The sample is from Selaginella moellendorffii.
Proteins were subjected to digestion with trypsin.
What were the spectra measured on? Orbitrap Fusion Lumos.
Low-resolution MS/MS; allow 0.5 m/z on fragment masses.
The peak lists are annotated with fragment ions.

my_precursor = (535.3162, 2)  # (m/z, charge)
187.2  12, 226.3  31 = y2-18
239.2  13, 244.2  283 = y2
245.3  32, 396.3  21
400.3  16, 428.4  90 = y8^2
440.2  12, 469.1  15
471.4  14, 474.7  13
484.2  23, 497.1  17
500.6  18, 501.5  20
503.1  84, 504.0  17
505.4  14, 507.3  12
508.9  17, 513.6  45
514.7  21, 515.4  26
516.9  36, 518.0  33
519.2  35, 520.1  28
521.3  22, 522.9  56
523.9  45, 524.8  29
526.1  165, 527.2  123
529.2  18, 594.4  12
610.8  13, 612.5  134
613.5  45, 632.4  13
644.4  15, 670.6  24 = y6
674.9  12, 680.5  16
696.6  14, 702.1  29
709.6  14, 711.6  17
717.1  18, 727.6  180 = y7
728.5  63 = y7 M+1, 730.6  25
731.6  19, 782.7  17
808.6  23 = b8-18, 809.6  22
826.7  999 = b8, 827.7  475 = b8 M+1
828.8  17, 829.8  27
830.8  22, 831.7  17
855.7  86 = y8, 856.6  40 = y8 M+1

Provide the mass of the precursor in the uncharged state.
Computed: 1068.618 Da. Method: (m/z − 1.00728) × 2.

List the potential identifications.
  TLKGPITDPK (99%)

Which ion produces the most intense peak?
The peak at m/z 826.7 comes from b8, that is, the first 8 residues (TLKGPITD), charge 1+.

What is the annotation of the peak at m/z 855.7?
The ion y8 accounts for m/z 855.7: the last 8 residues (KGPITDPK), charge 1+.

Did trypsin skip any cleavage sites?
The peptide has 1, after K3.

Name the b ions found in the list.
b8.